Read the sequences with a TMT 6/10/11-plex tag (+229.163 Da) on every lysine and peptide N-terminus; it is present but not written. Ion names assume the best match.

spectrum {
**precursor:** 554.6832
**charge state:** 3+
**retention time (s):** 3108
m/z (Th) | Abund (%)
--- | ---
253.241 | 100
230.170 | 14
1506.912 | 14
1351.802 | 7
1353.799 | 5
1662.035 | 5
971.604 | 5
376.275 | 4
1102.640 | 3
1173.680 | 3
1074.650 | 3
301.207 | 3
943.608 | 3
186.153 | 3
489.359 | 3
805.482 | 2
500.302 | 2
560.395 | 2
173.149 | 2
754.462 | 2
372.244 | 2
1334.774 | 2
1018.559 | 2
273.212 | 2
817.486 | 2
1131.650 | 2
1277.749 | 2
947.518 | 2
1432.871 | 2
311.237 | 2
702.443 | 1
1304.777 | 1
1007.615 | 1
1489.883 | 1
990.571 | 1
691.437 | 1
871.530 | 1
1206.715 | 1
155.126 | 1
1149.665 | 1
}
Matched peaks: 376.275: y1, 489.359: y2, 560.395: y3, 691.437: y4, 805.482: y5, 301.207: b1, 372.244: b2, 500.302: b3, 971.604: b5, 1102.640: b6, 1173.680: b7, 273.212: a1, 943.608: a5, 1074.650: a6, 1662.035: prec, 230.170: intact tag
Possible identities:
  AAQKNMALK (prob. 99%)
Modifications: only the fixed ones | Formula: C65[13C]12H135N16[15N]3O18S | Protein: Myosin-9 (MYH9, P35579) | Protein positions: 1096-1104 | Measured neutral mass: 1661.028 Da | Cleavage: one end was not made by the enzyme

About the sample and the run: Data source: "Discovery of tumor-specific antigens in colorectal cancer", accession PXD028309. The analysed material came from Homo sapiens. Experimental condition: material: colon tissue (tumor and matched normal adjacent tissue); clinical group: colorectal cancer patient; extract: MHC class I immunoprecipitation (W6/32); tmt channels: normal adjacent tissue (126) and tumor (127N). Protease: trypsin. Instrument: Orbitrap Exploris 480.